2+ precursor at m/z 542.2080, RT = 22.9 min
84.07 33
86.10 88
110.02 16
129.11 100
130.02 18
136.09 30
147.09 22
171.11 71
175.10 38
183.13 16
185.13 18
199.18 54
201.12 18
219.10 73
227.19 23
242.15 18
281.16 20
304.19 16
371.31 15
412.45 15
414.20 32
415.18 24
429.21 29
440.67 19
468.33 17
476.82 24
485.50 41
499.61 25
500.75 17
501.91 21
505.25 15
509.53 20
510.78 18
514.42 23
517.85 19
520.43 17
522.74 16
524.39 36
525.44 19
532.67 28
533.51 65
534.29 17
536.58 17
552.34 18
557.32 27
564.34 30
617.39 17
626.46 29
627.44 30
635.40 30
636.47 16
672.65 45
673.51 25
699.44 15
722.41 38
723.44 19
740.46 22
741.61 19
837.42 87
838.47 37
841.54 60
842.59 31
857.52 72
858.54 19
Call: DMDSAMEER
Match probability: 99%
Close rivals: none found
Elemental formula: C40H66N12O19S2
Calculated monoisotopic mass: 1082.4009 Da
Error: +0.5 ppm
Intensity explained: 24%
Bonds covered: 6 of 8
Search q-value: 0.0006
Species: Toxoplasma gondii
Measured neutral mass: 1082.401 Da
Assignments: 837.42 = y7, 219.10 = a2, 533.51 = precursor-H2O^2, 175.10 = y1, 722.41 = y6, 838.47 = y7 iso1, 564.34 = y4, 635.40 = y5, 723.44 = y6 iso1, 617.39 = y5-H2O, 304.19 = y2, 636.47 = y5 iso1

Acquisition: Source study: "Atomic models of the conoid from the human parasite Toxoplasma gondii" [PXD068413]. Species sampled: Toxoplasma gondii. Digest: trypsin. Mass spectrometer used: Orbitrap Eclipse. MS2 resolution: low (0.5 m/z tolerance).